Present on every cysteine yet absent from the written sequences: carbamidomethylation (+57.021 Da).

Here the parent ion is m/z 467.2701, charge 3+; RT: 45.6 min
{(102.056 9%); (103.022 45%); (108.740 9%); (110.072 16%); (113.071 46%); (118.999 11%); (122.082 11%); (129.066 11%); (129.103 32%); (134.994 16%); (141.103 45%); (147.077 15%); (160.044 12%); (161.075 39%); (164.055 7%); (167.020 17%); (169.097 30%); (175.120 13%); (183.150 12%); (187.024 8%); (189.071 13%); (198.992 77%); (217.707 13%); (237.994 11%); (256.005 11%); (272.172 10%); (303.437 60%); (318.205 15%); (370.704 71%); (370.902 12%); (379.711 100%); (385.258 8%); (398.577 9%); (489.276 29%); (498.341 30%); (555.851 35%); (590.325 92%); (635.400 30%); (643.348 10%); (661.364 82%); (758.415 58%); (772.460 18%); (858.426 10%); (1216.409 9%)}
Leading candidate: GMTPLKHHLIPR
Confidence: 0.99
Molecular formula: C63H106N20O14S
Bonds covered: 8 of 11
Source protein: Uncharacterized protein, isoform C (Dvir\GJ12621, A0A0Q9WI34)
Taxon: Drosophila virilis
Measured neutral mass: 1398.788 Da
Order not shown by the fragments: G1-M2, P4-K6
Ion assignments: Imm-H (110.072) | a_2 (161.075) | y_1 (175.120) | b_2 (189.071) | y_2 (272.172) | y_5++ (318.205) | y_9+++ (370.902) | y_3 (385.258) | y_4 (498.341) | y_9++ (555.851) | y_5 (635.400) | y_6 (772.460)

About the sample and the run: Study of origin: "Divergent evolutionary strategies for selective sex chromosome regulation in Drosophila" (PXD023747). Species of origin: Drosophila virilis. Recorded for this sample: treatment: FLAG pull-down of MSL2vir-FLAG; extract: anti-FLAG affinity purification, on-bead tryptic digest. Digested with trypsin. MS instrument: Q Exactive HF | fragmentation: HCD.